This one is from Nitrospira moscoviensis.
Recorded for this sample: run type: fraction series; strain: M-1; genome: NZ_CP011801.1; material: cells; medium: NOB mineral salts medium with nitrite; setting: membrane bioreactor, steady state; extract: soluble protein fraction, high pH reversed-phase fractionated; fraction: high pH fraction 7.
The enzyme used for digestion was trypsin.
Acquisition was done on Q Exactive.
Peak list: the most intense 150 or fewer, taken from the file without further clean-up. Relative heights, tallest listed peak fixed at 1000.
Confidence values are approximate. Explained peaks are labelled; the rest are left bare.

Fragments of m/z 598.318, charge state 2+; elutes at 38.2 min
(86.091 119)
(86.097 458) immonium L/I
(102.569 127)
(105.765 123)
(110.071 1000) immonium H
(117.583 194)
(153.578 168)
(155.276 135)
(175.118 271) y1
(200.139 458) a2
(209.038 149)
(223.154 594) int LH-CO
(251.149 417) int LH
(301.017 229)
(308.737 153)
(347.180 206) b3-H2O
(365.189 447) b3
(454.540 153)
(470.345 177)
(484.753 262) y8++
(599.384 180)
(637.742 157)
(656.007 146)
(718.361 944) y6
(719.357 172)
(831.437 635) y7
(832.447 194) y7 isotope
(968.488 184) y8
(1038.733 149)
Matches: {"NLHINAWATR": "90%"}
PTMs: none
Explained intensity: 71%
Backbone bonds with an ion: 4 of 9
Organism: Nitrospira moscoviensis
Neutral mass: 1194.621 Da